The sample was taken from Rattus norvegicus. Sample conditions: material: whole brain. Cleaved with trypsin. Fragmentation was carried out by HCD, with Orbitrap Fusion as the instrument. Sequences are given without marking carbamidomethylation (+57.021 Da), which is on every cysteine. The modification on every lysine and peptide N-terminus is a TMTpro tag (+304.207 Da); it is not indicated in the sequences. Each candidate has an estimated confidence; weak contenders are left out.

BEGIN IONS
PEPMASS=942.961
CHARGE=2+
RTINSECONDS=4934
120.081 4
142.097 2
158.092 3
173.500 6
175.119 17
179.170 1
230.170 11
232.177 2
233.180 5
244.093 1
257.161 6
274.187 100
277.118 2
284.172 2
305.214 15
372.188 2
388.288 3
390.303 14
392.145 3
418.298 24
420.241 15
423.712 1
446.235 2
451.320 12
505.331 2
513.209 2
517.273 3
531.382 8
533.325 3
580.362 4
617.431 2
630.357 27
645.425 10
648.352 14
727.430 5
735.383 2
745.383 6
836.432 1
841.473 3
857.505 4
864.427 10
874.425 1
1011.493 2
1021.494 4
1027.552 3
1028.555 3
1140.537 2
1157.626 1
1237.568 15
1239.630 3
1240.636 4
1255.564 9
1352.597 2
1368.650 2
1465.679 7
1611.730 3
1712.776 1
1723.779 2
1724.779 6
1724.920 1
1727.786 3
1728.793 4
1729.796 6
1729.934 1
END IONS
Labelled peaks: [(175.119, "y1"), (274.187, "y2"), (446.235, "y4"), (517.273, "y5"), (630.357, "y6"), (745.383, "y7"), (874.425, "y8"), (1021.494, "y9"), (1237.568, "y11"), (1352.597, "y12"), (1465.679, "y13"), (420.241, "b1"), (533.325, "b2"), (648.352, "b3"), (735.383, "b4"), (864.427, "b5"), (1011.493, "b6"), (1140.537, "b7"), (1255.564, "b8"), (1368.650, "b9"), (1611.730, "b12"), (158.092, "y1-NH3"), (257.161, "y2-NH3"), (372.188, "y3-NH3"), (505.331, "a2"), (836.432, "a5"), (244.093, "int. AGD"), (277.118, "int. EF"), (392.145, "int. FED"), (120.081, "Imm-F"), (305.214, "whole tag")]
Suggested sequence: DLDSEFEDLAGDVR (confident)
Mods: only the fixed ones
Calculated monoisotopic mass: 1883.9073 Da
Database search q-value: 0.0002
From protein: PDZ domain-containing protein 8 (Pdzd8, D3ZXY2)
Organism: Rattus norvegicus